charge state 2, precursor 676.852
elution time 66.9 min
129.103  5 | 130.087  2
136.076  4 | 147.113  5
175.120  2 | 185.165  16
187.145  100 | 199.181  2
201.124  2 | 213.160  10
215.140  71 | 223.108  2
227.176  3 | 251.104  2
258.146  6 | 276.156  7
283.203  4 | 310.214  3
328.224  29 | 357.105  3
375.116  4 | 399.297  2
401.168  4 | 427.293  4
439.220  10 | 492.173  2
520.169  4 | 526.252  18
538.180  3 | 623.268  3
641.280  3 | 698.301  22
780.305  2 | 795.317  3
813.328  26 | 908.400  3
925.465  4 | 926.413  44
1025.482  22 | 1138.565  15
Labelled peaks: y1 +K at 147.113, y2 +E at 276.156, y3 +Y at 439.220, y4 +S at 526.252, y5 +D at 641.280, y6 +G at 698.301, y7 +D at 813.328, y8 +L at 926.413, y9 +V at 1025.482, y10 +L at 1138.565, b2 +TL at 215.140, b3 +L at 328.224, b4 +V at 427.293, y1-18 at 129.103, y1-17 at 130.087, y2-18 at 258.146, y5-18 at 623.268, y7-18 at 795.317, y8-18 at 908.400, b3-18 at 310.214, a2 at 187.145, a4 at 399.297, internal LV-28 at 185.165, internal LL-28 at 199.181, internal LV at 213.160, internal SY-28 at 223.108, internal LL at 227.176, internal SY at 251.104, internal DGDS at 375.116, internal LDGD at 401.168, immonium Y at 136.076
Ranked matches:
- TLLVLDGDSYEK	confident
Modifications: none | Molecular formula: C60H97N13O22 | Calculated mass: 1351.6871 Da | Share of listed intensity explained: 94% | Backbone bonds with an ion: 10 of 11 | From protein: Na(+)/H(+) exchange regulatory cofactor NHE-RF3 (PDZK1, Q5T2W1) | Protein's organism: Homo sapiens | Order not fixed by the main ion series: T1-L2

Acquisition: The sample under study is from Homo sapiens. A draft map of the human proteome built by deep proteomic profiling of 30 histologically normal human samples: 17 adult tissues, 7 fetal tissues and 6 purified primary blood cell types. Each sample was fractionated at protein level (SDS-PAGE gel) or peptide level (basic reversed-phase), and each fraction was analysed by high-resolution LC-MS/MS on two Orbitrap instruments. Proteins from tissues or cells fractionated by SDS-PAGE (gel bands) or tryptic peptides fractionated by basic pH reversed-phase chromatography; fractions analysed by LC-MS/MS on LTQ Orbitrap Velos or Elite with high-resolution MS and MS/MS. Sample conditions: clinical group: histologically normal; time: fetal; material: liver; extract: basic reversed-phase peptide fractionation; method: basic reversed-phase fractionation, LTQ Orbitrap Elite; fraction: 06. Precursors were fragmented using HCD.